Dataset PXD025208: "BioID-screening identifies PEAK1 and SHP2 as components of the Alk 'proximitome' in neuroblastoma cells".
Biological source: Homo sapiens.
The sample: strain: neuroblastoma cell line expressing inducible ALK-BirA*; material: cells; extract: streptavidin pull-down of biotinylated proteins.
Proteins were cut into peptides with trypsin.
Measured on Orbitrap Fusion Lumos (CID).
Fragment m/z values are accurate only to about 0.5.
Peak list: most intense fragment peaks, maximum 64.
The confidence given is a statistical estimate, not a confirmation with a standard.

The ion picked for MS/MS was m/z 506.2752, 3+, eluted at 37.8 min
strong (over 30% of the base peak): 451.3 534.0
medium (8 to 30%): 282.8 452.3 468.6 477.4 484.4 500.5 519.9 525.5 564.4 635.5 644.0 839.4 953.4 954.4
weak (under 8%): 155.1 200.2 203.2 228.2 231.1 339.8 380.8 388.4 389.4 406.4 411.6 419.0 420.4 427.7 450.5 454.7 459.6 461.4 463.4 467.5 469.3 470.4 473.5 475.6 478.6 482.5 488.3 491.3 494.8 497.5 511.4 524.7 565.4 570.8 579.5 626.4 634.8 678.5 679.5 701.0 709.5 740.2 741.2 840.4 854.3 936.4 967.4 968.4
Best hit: VMEGHGEVNIK[TMTpro] 99%
Modified residues: a TMTpro tag on K11
Elemental formula: C59[13C]7H110N16[15N]2O20S
Monoisotopic mass: 1515.8040 Da
Precursor error: -0.2 ppm
Organism: Homo sapiens
Assignments:
  203.2 a2
  231.1 b2
  282.8 y2++
  339.8 y3++
  389.4 y4++
  420.4 b8++
  451.3 y1
  452.3 y1 isotope
  477.4 b9++
  500.5 parent-H2O+++
  534.0 b10++
  564.4 y2
  565.4 y2 isotope
  579.5 y8++
  644.0 y9++
  678.5 y3
  679.5 y3 isotope
  709.5 y10++
  740.2 b7
  741.2 b7 isotope
  839.4 b8
  840.4 b8 isotope
  936.4 b9-NH3
  953.4 b9
  954.4 b9 isotope